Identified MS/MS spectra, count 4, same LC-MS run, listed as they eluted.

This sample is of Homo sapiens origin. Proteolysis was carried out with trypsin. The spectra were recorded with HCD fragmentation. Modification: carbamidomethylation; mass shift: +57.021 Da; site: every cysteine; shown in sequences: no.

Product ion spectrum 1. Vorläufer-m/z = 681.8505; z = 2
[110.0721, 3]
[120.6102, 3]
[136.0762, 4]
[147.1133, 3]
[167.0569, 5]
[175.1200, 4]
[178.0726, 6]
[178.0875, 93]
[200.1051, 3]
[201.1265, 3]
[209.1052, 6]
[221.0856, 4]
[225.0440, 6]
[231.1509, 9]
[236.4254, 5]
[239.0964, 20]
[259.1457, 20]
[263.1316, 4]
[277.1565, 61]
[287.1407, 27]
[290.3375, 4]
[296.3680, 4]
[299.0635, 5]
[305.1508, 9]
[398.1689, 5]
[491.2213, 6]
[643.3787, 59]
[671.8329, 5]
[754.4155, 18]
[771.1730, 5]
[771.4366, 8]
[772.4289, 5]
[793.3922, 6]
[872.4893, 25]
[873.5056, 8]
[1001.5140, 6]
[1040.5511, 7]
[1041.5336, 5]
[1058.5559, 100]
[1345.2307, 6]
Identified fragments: 136.0762 imm. Y, 147.1133 y1, 178.0875 a1, 277.1565 a2, 287.1407 b2-H2O, 305.1508 b2, 491.2213 b4, 643.3787 y6, 754.4155 y7-NH3, 771.4366 y7, 872.4893 y8, 1001.5140 y9, 1040.5511 y10-H2O, 1041.5336 y10-NH3, 1058.5559 y10
Potential peptides:
  [Acetyl]-YVGETQPTGQIK: almost certain, 99%
Calculated monoisotopic mass: 1361.6827 Da
Backbone bonds with an ion: 6 of 11
From protein: Deoxynucleoside triphosphate triphosphohydrolase SAMHD1 (SAMHD1, Q9Y3Z3)
Protein positions: 456-467
Residues the ladder does not order: Y1-V2, P7-I11

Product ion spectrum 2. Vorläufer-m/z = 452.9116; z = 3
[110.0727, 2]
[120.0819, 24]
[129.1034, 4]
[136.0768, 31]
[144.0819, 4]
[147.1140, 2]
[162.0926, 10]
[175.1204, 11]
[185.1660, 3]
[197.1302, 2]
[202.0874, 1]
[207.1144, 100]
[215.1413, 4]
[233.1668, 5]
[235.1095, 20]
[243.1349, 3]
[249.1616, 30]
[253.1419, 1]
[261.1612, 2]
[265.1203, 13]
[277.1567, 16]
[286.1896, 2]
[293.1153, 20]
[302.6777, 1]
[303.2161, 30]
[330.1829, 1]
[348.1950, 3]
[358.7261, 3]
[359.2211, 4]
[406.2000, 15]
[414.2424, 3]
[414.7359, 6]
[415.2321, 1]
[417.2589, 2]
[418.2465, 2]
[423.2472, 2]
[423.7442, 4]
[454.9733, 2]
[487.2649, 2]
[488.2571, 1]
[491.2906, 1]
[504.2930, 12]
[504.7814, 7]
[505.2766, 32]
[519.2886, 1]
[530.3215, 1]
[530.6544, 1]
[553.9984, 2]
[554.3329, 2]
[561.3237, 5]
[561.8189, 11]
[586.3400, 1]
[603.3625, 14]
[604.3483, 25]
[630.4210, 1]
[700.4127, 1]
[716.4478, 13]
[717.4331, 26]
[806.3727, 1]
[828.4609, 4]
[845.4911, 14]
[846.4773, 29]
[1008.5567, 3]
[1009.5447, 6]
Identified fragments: 120.0819 imm. F, 136.0768 imm. Y, 175.1204 y1, 207.1144 a2, 215.1413 internal-EI-CO, 233.1668 internal-FL-CO, 235.1095 b2, 243.1349 internal-EI, 249.1616 internal-LY-CO, 253.1419 y4++, 261.1612 internal-FL, 265.1203 internal-YE-CO, 277.1567 internal-LY, 286.1896 y2-NH3, 293.1153 internal-YE, 302.6777 y5++, 303.2161 y2, 330.1829 b3-H2O, 348.1950 b3, 359.2211 y6++, 406.2000 internal-LYE, 414.7359 y7-H2O++, 415.2321 y7-NH3++, 418.2465 y3, 423.7442 y7++, 487.2649 y4-H2O, 488.2571 y4-NH3, 505.2766 y4, 519.2886 internal-LYEI, 561.8189 y9++, 586.3400 y5-H2O, 604.3483 y5, 700.4127 y6-NH3, 717.4331 y6, 828.4609 y7-H2O, 846.4773 y7, 1009.5447 y8
Potential peptides:
  SFLYEIVSN[Deamidated]KR: almost certain, 99%
Calculated monoisotopic mass: 1355.7085 Da
Backbone bonds with an ion: 9 of 10
From protein: Deoxynucleoside triphosphate triphosphohydrolase SAMHD1 (SAMHD1, Q9Y3Z3)
Protein positions: 295-305
Residues the ladder does not order: S1-F2

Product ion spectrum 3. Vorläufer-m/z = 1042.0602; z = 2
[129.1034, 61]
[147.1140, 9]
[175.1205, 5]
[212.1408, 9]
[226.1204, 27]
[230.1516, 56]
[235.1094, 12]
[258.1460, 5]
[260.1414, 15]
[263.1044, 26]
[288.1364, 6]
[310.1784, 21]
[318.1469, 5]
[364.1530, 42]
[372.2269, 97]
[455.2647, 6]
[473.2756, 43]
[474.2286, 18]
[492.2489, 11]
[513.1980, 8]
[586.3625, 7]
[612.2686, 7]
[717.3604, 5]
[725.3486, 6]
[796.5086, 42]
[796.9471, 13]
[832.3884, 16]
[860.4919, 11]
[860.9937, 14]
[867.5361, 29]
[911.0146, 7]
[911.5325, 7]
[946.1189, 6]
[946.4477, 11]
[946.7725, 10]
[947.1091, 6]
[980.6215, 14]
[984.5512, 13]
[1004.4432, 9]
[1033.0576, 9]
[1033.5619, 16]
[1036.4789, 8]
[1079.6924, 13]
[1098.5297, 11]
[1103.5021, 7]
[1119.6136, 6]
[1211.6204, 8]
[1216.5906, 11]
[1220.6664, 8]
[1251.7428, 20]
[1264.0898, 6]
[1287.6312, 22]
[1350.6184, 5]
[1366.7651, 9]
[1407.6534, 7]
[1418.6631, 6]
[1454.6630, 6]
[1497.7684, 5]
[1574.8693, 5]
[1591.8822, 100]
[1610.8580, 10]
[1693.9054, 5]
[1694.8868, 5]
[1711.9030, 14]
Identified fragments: 129.1034 y1-H2O, 147.1140 y1, 212.1408 internal-TK-H2O, 226.1204 internal-PQ, 230.1516 internal-TK, 235.1094 a2, 258.1460 y2-NH3, 263.1044 b2, 364.1530 b3, 372.2269 y3, 455.2647 y4-H2O, 473.2756 y4, 492.2489 b4, 513.1980 internal-PQDGD, 586.3625 y5, 612.2686 internal-PQDGDV, 717.3604 b6, 832.3884 b7, 860.4919 y16++, 860.9937 y16++ isotope, 867.5361 y8, 911.0146 y17++, 980.6215 y9, 984.5512 y18++, 1004.4432 b9, 1033.0576 precursor-H2O++, 1033.5619 precursor-H2O++ isotope, 1079.6924 y10, 1103.5021 b10, 1216.5906 b11, 1251.7428 y12, 1287.6312 b12, 1366.7651 y13, 1497.7684 b14, 1591.8822 y15, 1610.8580 b15, 1693.9054 b16-H2O, 1694.8868 b16-NH3, 1711.9030 b16
Potential peptides:
  N[Deamidated]FTKPQDGDVIAPLITPQK: almost certain, 99%
Calculated monoisotopic mass: 2082.0997 Da
Backbone bonds with an ion: 14 of 18
From protein: Deoxynucleoside triphosphate triphosphohydrolase SAMHD1 (SAMHD1, Q9Y3Z3)
Protein positions: 577-595
Residues the ladder does not order: P5-Q6, G8-D9, P13-L14, P17-Q18

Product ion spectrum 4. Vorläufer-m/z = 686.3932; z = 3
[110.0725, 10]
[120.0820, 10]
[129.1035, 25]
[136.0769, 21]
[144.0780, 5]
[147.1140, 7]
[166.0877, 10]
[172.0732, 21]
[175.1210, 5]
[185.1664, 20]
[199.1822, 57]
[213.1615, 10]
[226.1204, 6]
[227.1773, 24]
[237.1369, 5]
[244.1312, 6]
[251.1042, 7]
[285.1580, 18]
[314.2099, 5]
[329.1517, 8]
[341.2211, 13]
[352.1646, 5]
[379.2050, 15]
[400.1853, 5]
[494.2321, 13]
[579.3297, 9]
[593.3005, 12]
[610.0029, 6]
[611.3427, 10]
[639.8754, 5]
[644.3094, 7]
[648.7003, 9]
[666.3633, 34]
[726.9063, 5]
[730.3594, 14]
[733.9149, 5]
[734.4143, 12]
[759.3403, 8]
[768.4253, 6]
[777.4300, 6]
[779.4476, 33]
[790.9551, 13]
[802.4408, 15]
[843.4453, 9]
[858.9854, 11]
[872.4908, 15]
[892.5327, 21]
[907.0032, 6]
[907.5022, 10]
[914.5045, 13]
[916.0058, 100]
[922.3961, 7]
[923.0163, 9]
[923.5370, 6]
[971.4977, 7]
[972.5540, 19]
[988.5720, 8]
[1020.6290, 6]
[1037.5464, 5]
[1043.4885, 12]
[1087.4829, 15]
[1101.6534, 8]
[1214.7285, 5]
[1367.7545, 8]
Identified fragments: 110.0725 imm. H, 129.1035 y1-H2O, 136.0769 imm. Y, 147.1140 y1, 185.1664 internal-LV-CO, 199.1822 a2, 213.1615 internal-LV, 227.1773 b2, 237.1369 internal-HV, 251.1042 internal-SY, 314.2099 b3, 341.2211 internal-LVQ, 352.1646 internal-HVD, 379.2050 y3, 494.2321 y4, 593.3005 y5, 648.7003 y16+++, 730.3594 y6, 734.4143 y12++, 790.9551 y13++, 843.4453 y7, 872.4908 y14++, 907.0032 y15-H2O++, 907.5022 y15-H2O++ isotope, 916.0058 y15++, 971.4977 y8, 972.5540 y16++, 1214.7285 b10
Potential peptides:
  LLSYIQRLVQIHVDTMK: almost certain, 99%
Calculated monoisotopic mass: 2056.1503 Da
Backbone bonds with an ion: 12 of 16
From protein: Deoxynucleoside triphosphate triphosphohydrolase SAMHD1 (SAMHD1, Q9Y3Z3)
Protein positions: 100-116
Residues the ladder does not order: Q6-V9, T15-M16